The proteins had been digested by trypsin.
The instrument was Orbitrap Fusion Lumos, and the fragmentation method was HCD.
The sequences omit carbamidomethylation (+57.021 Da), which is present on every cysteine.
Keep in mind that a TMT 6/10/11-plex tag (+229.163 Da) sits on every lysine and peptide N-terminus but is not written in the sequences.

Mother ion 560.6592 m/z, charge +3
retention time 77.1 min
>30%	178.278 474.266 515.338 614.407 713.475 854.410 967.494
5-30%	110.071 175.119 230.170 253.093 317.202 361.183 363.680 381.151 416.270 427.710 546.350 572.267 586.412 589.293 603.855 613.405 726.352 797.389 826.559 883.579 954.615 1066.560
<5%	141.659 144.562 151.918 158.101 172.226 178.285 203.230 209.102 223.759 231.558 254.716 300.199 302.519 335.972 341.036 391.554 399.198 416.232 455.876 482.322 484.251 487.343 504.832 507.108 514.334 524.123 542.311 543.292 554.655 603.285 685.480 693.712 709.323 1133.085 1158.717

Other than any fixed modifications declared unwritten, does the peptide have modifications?
None to report.

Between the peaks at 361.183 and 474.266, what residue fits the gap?
Subtraction gives 113.083, which matches the residue mass of leucine or isoleucine (L/I) (113.084).

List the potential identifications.
SVVVVLGAHDLGER [99%]

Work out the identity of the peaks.
614.407 is b4, 854.410 is y8, 515.338 is b3, 713.475 is b5, 967.494 is y9, 474.266 is y4, 589.293 is y5, 363.680 is y6^2+, 416.270 is b2, 726.352 is y6, 230.170 is tag ion, 883.579 is b7, 175.119 is y1, 110.071 is imm H, 1066.560 is y10, 797.389 is y7, 586.412 is a4, 826.559 is b6, 381.151 is internal GAHD, 253.093 is internal HD, 603.855 is b10^2+, 317.202 is b1, 427.710 is y8^2+, 361.183 is y3, 954.615 is b8, 572.267 is y5-17, 484.251 is y9^2+, 399.198 is y7^2+, 209.102 is internal AH, 487.343 is a3, 709.323 is y6-17, 685.480 is a5, 554.655 is precursor-18^3+

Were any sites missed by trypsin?
Zero missed sites.

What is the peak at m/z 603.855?
The peak at m/z 603.855 comes from b10^2+, that is, the first 10 residues (SVVVVLGAHD), charge 2+.

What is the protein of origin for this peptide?
Elastase, neutrophil expressed (ELANE, Q8MJD1, Canis lupus), residues 80 to 93.